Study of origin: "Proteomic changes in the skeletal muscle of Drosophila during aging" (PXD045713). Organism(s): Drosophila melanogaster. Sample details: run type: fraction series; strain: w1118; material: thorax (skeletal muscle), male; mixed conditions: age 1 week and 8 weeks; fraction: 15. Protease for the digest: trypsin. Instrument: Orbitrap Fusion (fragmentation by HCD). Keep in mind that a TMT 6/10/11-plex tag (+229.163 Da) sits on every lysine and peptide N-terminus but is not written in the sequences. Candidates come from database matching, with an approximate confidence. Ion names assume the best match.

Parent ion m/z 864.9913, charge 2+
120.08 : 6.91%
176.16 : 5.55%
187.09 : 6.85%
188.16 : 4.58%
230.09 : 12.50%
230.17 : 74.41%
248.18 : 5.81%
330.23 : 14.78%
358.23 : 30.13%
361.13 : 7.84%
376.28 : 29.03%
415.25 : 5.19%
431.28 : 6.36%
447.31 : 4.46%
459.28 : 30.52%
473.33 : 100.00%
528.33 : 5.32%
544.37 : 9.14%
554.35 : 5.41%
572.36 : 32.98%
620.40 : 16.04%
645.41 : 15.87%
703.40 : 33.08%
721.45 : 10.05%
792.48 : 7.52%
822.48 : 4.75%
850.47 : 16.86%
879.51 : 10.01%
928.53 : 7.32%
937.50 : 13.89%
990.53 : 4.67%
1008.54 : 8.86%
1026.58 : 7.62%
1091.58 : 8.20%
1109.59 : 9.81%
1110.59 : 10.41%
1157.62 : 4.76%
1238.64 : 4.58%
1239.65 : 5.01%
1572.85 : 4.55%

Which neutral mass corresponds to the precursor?
The neutral mass is 1727.968 Da, from (m/z − 1.00728) × 2.

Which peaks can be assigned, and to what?
120.08 (immonium F), 230.17 (whole tag), 330.23 (a(1)), 358.23 (b(1)), 376.28 (y(1)), 431.28 (a(2)), 459.28 (b(2)), 473.33 (y(2)), 544.37 (a(3)), 554.35 (b(3)-H2O), 572.36 (b(3)), 620.40 (y(3)), 703.40 (b(4)), 721.45 (y(4)), 792.48 (y(5)), 822.48 (a(5)), 850.47 (b(5)), 879.51 (y(6)), 937.50 (b(6)), 990.53 (b(7)-H2O), 1008.54 (b(7)), 1026.58 (y(7)), 1091.58 (b(8)-H2O), 1109.59 (b(8)), 1110.59 (b(8) M+1), 1157.62 (y(8)), 1238.64 (b(9)-H2O), 1239.65 (b(9)-H2O M+1)

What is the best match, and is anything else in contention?
QTLMFSATFPK (0.99)

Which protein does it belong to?
ATP-dependent RNA helicase bel (bel, Q9VHP0), residues 489 to 499 (not unique: other genes encoding it, 1).

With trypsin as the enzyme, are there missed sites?
No missed sites.